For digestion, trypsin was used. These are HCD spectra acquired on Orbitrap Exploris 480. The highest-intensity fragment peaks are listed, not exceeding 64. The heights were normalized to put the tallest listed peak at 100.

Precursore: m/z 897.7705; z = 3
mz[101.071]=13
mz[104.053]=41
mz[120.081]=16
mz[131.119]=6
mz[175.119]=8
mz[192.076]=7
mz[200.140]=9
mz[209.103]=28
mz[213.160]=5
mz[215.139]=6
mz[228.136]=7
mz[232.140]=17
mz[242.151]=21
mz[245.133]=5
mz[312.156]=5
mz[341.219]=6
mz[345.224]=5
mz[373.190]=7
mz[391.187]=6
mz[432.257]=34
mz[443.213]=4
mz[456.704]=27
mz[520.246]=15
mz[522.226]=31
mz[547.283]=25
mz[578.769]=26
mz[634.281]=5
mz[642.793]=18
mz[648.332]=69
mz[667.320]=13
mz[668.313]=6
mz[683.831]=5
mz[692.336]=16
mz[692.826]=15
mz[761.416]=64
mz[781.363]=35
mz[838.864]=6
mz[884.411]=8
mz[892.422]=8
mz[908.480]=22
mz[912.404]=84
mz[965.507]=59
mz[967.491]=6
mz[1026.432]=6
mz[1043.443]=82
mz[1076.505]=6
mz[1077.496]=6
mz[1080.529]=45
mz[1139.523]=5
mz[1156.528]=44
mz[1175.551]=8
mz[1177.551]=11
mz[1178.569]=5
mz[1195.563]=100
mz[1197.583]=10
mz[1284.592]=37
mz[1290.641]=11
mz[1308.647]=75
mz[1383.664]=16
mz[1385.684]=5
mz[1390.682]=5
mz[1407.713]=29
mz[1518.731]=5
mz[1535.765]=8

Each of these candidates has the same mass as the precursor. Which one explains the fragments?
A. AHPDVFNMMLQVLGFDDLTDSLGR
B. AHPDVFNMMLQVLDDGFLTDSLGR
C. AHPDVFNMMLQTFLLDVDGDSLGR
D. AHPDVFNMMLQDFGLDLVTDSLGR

It is B, AHPDVFNMMLQVLDDGFLTDSLGR. Matching the b and y ions to the spectrum gives 26 for A, 30 for B, 20 for C and 21 for D.

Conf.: firm, 99%
Peak identities: 101.071 Imm-Q; 104.053 Imm-M; 120.081 Imm-F; 175.119 y1; 200.140 int. QV-CO; 209.103 b2; 213.160 int. VL; 215.139 int. LT; 228.136 int. QV; 232.140 y2; 242.151 int. LQ; 245.133 int. ML; 312.156 int. PDV; 341.219 int. LQV; 345.224 y3; 373.190 int. MLQ; 391.187 b7^2; 432.257 y4; 443.213 int. VLDD; 456.704 b8^2; 520.246 b5; 522.226 b9^2; 547.283 y5; 578.769 b10^2; 634.281 b11-NH3^2; 642.793 b11^2; 648.332 y6; 667.320 b6; 692.336 b12^2; 761.416 y7; 781.363 b7; 884.411 a8; 892.422 b16^2; 908.480 y8; 912.404 b8; 965.507 y9; 1026.432 b9-NH3; 1043.443 b9; 1080.529 y10; 1156.528 b10; 1177.551 y11-H2O; 1195.563 y11; 1284.592 b11; 1290.641 y12-H2O; 1308.647 y12; 1383.664 b12; 1390.682 y13-NH3; 1407.713 y13; 1518.731 y14-NH3; 1535.765 y14